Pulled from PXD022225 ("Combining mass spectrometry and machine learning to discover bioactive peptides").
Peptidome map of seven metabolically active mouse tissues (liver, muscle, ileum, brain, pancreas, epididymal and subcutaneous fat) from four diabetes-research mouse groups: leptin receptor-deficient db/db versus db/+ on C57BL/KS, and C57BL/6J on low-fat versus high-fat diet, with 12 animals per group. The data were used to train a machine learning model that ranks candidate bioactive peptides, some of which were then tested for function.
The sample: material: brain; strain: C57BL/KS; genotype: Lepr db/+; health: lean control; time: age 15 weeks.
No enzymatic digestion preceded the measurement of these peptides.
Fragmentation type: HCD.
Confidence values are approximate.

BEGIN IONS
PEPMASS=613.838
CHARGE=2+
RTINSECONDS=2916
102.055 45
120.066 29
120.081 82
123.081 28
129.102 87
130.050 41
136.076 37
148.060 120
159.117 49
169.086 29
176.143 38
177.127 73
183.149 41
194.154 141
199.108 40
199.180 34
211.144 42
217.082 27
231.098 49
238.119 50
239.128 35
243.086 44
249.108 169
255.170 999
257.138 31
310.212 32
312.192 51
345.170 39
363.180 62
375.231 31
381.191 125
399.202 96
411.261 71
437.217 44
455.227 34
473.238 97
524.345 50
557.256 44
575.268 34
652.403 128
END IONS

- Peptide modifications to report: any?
  Negative.

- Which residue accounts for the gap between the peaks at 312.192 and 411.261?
  The gap comes to 99.069. The residue that fits is valine (V), residue mass 99.068.

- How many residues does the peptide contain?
  The peptide has 12 residues.

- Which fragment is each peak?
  {"102.06": "Imm-E", "130.05": "y(1)-H2O", "148.06": "y(1)", "199.11": "b(2)", "231.10": "y(2)-H2O", "249.11": "y(2)", "310.21": "PIV internal", "312.19": "b(3)", "411.26": "b(4)", "524.35": "b(5)", "557.26": "y(6)-H2O", "575.27": "y(6)", "652.40": "b(6)"}

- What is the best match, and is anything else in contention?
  {"TPIVIQPASATE": "99%"}

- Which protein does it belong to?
  DnaJ homolog subfamily C member 5 (Dnajc5, P60904), residues 169 to 180.

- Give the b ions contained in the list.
  b2, b3, b4, b5 and b6.

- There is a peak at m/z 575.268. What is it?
  m/z 575.268 is identified as y(6), representing the last 6 residues (PASATE), charge 1+.

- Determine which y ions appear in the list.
  y1, y2 and y6.